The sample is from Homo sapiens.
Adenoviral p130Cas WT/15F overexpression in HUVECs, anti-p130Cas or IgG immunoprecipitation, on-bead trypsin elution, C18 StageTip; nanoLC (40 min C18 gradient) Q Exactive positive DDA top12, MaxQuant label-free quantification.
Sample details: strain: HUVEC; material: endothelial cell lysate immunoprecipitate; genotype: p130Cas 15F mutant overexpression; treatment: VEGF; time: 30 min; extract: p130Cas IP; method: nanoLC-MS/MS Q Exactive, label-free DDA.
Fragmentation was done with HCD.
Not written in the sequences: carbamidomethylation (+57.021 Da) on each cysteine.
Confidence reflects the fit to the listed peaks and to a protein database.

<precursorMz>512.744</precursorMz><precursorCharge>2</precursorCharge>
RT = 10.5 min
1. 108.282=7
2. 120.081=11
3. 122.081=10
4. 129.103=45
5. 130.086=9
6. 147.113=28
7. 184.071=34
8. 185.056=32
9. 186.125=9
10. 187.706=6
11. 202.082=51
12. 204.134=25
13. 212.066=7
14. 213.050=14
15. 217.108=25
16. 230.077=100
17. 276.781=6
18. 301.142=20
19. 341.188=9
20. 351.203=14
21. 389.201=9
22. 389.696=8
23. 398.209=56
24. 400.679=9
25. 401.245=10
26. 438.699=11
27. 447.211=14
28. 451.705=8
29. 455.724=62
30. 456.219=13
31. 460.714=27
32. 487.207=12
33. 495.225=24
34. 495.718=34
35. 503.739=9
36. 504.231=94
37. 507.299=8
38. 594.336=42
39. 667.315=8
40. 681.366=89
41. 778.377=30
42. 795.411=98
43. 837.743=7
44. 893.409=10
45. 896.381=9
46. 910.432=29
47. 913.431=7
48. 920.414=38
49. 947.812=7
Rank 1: no peptide assigned
Measured neutral mass: 1023.473 Da